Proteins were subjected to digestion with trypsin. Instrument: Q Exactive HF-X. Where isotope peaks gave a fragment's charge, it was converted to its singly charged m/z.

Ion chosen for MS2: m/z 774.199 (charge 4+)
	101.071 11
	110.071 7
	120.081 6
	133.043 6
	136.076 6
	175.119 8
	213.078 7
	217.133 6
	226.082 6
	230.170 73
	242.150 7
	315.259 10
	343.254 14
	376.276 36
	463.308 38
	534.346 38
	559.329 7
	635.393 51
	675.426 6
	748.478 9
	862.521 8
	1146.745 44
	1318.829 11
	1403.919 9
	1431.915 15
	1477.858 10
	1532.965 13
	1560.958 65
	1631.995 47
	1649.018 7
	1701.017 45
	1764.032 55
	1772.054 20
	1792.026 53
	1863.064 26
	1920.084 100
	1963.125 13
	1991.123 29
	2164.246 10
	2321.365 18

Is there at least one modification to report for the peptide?
Yes. To be listed: a TMT 6/10/11-plex tag on the N-terminus, a TMT 6/10/11-plex tag on K2, a TMT 6/10/11-plex tag on K3, carbamidomethylation on C10 and a TMT 6/10/11-plex tag on K21.

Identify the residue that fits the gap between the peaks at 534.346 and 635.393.
The spacing of 101.047 matches threonine (T), whose residue mass is 101.048.

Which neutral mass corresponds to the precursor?
Taking the proton mass 1.00728 off the m/z and then multiplying by 4 gives 3092.767 Da.

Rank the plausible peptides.
[TMT6plex]-SK[TMT6plex]K[TMT6plex]DATLEAC[Carbamidomethyl]AGALQNLTASK[TMT6plex]
Confidence in the match: 0.99

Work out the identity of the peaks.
[(101.071, "imm(Q)"), (133.043, "imm(C(cam))"), (230.170, "intact tag"), (242.150, "internal LQ"), (376.276, "y1"), (463.308, "y2"), (534.346, "y3"), (635.393, "y4"), (748.478, "y5"), (862.521, "y6"), (1146.745, "b4"), (1318.829, "b6"), (1403.919, "a7"), (1431.915, "b7"), (1532.965, "a8"), (1560.958, "b8"), (1631.995, "b9"), (1764.032, "a10"), (1792.026, "b10"), (1863.064, "b11"), (1920.084, "b12"), (1963.125, "a13"), (1991.123, "b13")]

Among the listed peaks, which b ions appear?
b4, b6, b7, b8, b9, b10, b11, b12 and b13.

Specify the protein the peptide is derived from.
Plakophilin-1 (PKP1, Q13835), residues 559 to 579.

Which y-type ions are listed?
y1, y2, y3, y4, y5 and y6.

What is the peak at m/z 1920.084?
The peak at m/z 1920.084 is b12: the first 12 residues (SKKDATLEACAG), charge 1+.